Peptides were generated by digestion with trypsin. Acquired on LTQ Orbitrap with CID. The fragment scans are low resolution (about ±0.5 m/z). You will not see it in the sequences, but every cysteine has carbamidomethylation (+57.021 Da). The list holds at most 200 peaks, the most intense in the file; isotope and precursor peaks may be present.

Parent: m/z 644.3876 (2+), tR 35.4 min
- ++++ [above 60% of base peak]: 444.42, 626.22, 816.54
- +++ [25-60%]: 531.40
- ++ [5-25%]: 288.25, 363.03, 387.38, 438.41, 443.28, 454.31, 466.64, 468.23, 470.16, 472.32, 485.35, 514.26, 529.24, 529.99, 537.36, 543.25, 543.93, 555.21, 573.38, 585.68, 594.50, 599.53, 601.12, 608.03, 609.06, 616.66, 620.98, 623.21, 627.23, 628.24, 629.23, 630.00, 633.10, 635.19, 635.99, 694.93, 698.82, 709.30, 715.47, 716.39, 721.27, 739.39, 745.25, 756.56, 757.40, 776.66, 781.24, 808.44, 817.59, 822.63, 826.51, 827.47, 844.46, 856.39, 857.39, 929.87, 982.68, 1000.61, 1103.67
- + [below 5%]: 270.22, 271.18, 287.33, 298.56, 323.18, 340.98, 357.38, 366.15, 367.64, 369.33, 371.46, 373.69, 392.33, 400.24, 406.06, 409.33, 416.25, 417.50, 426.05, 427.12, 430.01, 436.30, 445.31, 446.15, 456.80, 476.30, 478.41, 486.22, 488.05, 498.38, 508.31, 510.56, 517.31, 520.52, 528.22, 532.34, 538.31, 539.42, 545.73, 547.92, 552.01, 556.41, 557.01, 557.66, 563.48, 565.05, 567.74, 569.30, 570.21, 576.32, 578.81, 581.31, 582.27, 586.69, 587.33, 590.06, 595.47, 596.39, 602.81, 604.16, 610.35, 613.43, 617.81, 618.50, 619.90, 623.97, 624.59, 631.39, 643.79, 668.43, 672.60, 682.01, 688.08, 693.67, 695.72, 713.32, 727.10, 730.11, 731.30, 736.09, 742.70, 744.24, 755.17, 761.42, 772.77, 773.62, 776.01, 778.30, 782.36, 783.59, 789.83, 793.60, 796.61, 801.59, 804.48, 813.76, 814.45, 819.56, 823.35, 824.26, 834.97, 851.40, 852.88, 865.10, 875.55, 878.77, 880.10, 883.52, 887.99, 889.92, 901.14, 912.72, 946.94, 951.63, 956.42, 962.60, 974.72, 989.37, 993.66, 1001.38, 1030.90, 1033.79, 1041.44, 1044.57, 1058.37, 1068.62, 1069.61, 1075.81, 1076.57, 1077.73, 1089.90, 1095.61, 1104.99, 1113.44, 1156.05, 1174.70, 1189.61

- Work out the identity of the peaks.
  288.25 -> y2, 387.38 -> y3, 444.42 -> y4, 445.31 -> y4 isotope, 454.31 -> b5-H2O, 472.32 -> b5, 514.26 -> y5-NH3, 531.40 -> y5, 532.34 -> y5 isotope, 573.38 -> b6, 715.47 -> y7, 716.39 -> y7 isotope, 739.39 -> b8-H2O, 816.54 -> y8, 817.59 -> y8 isotope, 826.51 -> b9-H2O, 827.47 -> b9-H2O isotope, 844.46 -> b9, 883.52 -> b10-H2O, 982.68 -> b11-H2O, 1000.61 -> b11, 1103.67 -> y11, 1174.70 -> y12

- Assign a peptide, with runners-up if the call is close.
  - IASSITALSGVLR: very strong

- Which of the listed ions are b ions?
  b5, b6, b9 and b11.

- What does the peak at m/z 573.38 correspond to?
  Ion: b6. m/z: 573.38. Corresponds to the first 6 residues (IASSIT), charge 1+.

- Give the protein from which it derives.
  Uncharacterized protein (Tb06.30P15.480, Q586H2), residues 114 to 126.

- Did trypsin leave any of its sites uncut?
  Zero missed sites.